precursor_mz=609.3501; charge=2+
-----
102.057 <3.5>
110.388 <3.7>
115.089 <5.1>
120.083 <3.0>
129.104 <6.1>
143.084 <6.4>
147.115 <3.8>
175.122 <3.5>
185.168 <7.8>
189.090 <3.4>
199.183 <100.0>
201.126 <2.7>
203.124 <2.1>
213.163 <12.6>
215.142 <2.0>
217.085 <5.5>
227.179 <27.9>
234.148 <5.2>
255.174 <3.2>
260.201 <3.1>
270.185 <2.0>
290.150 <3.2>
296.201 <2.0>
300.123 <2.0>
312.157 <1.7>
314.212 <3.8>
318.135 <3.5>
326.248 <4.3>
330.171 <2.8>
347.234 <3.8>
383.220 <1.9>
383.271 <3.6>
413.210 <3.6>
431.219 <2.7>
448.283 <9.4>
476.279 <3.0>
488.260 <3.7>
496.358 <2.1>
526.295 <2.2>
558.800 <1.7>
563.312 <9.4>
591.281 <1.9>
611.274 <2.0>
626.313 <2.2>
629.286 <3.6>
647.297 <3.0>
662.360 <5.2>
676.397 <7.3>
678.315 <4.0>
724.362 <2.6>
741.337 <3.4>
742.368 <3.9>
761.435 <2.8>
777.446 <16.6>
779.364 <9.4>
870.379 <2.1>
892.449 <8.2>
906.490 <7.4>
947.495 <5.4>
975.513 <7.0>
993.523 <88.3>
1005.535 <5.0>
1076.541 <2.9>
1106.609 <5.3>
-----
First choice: VLILTSSVDDR
P(correct): 90%
Mods: none | Theoretical neutral mass: 1216.6663 Da | Cleavages seen: 7 of 10 | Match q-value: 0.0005 | From protein: Thymidine kinase (tdk, A0A1D2LST0) | Location: 33-43 | Taxon: Brochothrix thermosphacta | Observed mass: 1216.686 Da
Fragment ions:
175.122,y1
185.168,a2
213.163,b2
290.150,y2
326.248,b3
591.281,y5
678.315,y6
779.364,y7
892.449,y8
1005.535,y9
Apparently also in the isolation window: AAEGEVWTDLK, 2+, precursor 609.81. Ions: b2 143.084, y1 147.115, y2 260.201, y4 476.279, y5 662.360, y6 761.435, y8 947.495, y9 1076.541

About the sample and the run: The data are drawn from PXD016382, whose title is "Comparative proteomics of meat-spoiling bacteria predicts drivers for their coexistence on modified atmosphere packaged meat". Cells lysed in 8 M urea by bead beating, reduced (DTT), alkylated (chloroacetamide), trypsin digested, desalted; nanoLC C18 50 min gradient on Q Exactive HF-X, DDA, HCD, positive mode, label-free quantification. Sample conditions: material: bacterial cells; medium: meat simulation medium; time: exponential growth phase. Protein digestion was performed with trypsin. MS instrument: Q Exactive HF-X | fragmentation: HCD.